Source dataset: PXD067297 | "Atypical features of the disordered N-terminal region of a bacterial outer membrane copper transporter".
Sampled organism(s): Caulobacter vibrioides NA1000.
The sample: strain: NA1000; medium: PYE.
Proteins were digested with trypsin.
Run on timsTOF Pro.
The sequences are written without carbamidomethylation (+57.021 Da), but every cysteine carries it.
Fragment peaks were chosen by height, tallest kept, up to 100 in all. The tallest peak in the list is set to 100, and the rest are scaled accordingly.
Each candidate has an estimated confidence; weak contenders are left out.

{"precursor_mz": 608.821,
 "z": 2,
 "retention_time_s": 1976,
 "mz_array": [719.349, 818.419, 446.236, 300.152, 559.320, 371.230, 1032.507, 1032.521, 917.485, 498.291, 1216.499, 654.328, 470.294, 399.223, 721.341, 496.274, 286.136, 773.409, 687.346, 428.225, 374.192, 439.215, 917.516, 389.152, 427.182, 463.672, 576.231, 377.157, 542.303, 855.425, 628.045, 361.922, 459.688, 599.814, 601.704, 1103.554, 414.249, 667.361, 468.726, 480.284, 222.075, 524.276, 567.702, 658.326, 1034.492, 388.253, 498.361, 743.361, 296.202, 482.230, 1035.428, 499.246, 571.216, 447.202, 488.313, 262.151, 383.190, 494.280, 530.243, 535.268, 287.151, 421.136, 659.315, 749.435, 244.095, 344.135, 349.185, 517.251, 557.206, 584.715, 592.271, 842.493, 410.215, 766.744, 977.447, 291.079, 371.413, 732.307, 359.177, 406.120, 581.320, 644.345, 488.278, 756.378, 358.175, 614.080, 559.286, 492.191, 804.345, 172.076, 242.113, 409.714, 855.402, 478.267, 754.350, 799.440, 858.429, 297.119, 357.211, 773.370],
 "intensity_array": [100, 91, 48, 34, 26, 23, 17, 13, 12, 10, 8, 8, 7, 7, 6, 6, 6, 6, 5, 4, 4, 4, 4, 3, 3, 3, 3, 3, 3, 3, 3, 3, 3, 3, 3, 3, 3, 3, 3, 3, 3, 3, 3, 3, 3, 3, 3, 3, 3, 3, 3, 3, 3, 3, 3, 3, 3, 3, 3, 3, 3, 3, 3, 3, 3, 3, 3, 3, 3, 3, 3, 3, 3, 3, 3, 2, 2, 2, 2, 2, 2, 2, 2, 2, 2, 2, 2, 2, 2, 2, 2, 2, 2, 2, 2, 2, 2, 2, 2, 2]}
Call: LADVVCLPSSR
P(correct): 99%
Runners-up: n/a
Formula: C51H89N15O17S; Calculated mass: 1215.6282 Da; Taxon: Caulobacter vibrioides; Stretches of unproven order: S10-R11
Annotated peaks: 262.151 (y2); 349.185 (y3); 446.236 (y4); 559.320 (y5); 719.349 (y6); 818.419 (y7); 409.714 (y7 2+); 917.485 (y8); 1032.521 (y9); 1103.554 (y10); 300.152 (b3); 399.223 (b4); 498.291 (b5); 658.326 (b6); 428.225 (y4-H2O); 542.303 (y5-NH3); 480.284 (b5-H2O); 371.230 (a4); 470.294 (a5); 599.814 (prec-H2O 2+); 359.177 (int. VVC)